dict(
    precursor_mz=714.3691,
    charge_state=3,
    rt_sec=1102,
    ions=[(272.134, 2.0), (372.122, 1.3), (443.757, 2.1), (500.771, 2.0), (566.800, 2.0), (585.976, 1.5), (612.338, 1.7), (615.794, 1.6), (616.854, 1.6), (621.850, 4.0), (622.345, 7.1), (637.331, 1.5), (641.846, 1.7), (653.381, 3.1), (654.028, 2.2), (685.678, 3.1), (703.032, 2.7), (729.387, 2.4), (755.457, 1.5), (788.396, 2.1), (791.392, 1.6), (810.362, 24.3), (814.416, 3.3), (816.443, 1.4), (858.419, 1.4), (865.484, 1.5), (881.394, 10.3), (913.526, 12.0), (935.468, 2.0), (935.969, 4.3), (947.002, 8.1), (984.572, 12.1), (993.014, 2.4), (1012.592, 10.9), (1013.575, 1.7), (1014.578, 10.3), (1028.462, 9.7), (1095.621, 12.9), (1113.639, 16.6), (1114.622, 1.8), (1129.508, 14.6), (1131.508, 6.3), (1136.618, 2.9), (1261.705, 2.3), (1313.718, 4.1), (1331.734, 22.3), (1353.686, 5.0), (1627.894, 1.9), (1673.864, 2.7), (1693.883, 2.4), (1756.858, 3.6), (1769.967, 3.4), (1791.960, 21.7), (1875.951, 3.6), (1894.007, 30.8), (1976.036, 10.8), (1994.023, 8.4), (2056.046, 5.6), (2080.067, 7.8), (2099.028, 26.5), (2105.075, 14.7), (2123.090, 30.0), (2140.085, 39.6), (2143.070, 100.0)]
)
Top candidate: unidentified
Measured neutral mass: 2140.085 Da

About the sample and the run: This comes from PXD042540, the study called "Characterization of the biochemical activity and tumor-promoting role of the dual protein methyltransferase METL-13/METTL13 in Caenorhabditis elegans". The sample was sourced from Caenorhabditis elegans. The peptides come from proteins digested with Glu-C.